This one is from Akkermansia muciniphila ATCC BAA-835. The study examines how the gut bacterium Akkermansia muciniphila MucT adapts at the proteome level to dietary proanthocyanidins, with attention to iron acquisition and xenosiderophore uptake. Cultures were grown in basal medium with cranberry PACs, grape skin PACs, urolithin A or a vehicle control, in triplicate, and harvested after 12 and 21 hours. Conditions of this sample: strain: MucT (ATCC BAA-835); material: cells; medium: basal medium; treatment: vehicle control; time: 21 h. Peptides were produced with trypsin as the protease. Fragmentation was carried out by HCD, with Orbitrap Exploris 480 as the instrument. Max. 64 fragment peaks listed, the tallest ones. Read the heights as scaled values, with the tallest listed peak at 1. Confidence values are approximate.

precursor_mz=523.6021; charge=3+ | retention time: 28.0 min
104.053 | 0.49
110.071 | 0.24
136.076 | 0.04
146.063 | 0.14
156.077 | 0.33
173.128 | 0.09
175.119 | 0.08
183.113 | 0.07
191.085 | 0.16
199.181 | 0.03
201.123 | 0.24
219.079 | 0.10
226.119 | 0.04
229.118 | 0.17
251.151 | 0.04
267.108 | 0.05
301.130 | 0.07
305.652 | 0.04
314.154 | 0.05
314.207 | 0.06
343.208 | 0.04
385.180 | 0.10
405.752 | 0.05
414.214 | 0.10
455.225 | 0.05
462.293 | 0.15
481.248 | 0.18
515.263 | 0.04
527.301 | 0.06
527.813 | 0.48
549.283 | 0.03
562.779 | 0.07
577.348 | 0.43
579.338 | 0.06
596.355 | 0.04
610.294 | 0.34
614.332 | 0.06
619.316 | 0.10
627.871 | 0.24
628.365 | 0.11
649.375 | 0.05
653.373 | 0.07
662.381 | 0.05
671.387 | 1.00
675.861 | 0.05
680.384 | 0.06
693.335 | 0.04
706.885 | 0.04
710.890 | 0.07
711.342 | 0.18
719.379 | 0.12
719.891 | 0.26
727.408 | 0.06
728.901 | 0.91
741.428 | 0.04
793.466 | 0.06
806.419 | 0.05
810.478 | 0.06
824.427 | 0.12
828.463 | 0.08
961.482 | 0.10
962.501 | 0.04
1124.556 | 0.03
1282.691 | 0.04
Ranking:
* MSILYHLTPQTQH (prob. 99%)
Modifications: none
Molecular formula: C70H109N19O20S
Intensity explained: 37%
Cleavages seen: 10 of 12
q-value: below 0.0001
Source protein: Aspartate carbamoyltransferase catalytic subunit (pyrB, B2ULR3)
Taxon: Akkermansia muciniphila
Measured neutral mass: 1567.784 Da
Order taken from the database: P9-Q10, T11-Q12
Interpreted peaks:
156.077  y1
385.180  y3
610.294  y5
305.652  y5++
711.342  y6
824.427  y7
961.482  y8
481.248  y8++
1124.556  y9
562.779  y9++
619.316  y10++
675.861  y11++
719.379  y12++
219.079  b2
267.108  y2-NH3
693.335  y6-H2O
806.419  y7-H2O
314.154  b3-H2O
191.085  a2
314.207  int SIL
414.214  int LYH
455.225  int PQTQ
515.263  int YHLT
527.301  int ILYH
104.053  Imm-M
110.071  Imm-H
136.076  Imm-Y